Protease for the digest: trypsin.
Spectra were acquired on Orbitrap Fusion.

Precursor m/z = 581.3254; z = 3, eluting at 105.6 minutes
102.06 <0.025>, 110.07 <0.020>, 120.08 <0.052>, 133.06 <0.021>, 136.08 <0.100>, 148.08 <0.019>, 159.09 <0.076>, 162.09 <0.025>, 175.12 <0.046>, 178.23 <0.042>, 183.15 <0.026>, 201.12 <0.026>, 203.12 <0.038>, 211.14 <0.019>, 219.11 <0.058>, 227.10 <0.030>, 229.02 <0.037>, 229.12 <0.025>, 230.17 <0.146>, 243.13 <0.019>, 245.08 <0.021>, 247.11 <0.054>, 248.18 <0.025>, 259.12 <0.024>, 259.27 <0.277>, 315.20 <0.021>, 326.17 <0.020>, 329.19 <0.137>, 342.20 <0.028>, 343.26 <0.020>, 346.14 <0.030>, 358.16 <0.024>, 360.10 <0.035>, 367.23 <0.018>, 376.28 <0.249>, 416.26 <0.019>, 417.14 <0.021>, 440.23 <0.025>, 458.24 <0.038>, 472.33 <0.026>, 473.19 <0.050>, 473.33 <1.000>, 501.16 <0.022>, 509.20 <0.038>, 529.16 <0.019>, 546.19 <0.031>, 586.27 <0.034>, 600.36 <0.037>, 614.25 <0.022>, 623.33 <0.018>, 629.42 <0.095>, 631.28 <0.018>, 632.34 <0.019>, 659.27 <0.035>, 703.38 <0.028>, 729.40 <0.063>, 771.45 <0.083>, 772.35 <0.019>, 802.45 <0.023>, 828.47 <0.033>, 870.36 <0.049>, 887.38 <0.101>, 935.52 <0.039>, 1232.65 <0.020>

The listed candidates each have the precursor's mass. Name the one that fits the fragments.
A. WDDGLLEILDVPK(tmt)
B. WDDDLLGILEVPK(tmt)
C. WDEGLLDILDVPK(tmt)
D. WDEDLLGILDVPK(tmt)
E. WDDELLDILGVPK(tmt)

E, which is WDDELLDILGVPK(tmt). The b and y ion matches total 3 for A, 3 for B, 2 for C, 5 for D and 8 for E.

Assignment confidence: 0.99
Annotated peaks:
- immonium E, 102.06
- immonium W, 159.09
- int. LD-CO, 201.12
- int. LD, 229.12
- tag ion, 230.17
- int. EL, 243.13
- int. DE, 245.08
- int. LLD, 342.20
- int. DEL, 358.16
- int. DDE, 360.10
- int. LGVP, 367.23
- y1, 376.28
- b3, 417.14
- int. DDEL, 473.19
- y2, 473.33
- b4, 546.19
- y4, 629.42
- a5, 631.28
- b5, 659.27
- b6, 772.35
- b7, 887.38